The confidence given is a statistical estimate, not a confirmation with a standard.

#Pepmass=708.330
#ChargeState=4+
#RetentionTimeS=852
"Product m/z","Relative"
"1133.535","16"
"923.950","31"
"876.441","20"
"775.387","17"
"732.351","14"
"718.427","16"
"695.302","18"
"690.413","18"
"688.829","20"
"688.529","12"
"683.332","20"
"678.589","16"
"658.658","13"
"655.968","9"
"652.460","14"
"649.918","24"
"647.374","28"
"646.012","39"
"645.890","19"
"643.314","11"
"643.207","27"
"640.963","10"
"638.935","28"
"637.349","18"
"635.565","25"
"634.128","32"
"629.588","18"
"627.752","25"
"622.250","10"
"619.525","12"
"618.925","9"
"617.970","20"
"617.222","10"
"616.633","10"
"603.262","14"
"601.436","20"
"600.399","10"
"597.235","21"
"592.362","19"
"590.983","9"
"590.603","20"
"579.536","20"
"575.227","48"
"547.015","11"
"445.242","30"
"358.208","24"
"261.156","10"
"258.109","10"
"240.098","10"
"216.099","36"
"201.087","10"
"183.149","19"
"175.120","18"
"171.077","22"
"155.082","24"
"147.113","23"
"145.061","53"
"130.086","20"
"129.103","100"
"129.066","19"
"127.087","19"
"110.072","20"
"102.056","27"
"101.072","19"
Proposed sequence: SGAEEQGPIDGPSKSGAEEQTSKDSPNK
Estimated probability: 90%
Modifications: none
Chemical formula: C114H184N34O50
Theoretical neutral mass: 2829.2901 Da
Intensity explained: 33%
Protein's organism: Homo sapiens
Neutral mass: 2829.291 Da
Residues the ladder does not order: S1-G2, E4-D10, G11-E18, E19-Q20, S22-D24
Annotation:
m/z 101.072: Imm-Q
m/z 102.056: Imm-E
m/z 129.103: y1-H2O
m/z 130.086: y1-NH3
m/z 145.061: b2
m/z 147.113: y1
m/z 216.099: b3
m/z 240.098: int GAE-H2O
m/z 258.109: int GAE
m/z 261.156: y2
m/z 358.208: y3
m/z 445.242: y4
m/z 775.387: y7
m/z 876.441: y8
m/z 923.950: y18++
m/z 1133.535: y10

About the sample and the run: Species of origin: Homo sapiens. Conditions of this sample: material: peripheral blood mononuclear cells; treatment: untreated control; extract: cytoplasmic proteins; method: LC-MS/MS, Q Exactive. The digestion used trypsin. The peptide ions were fragmented by HCD.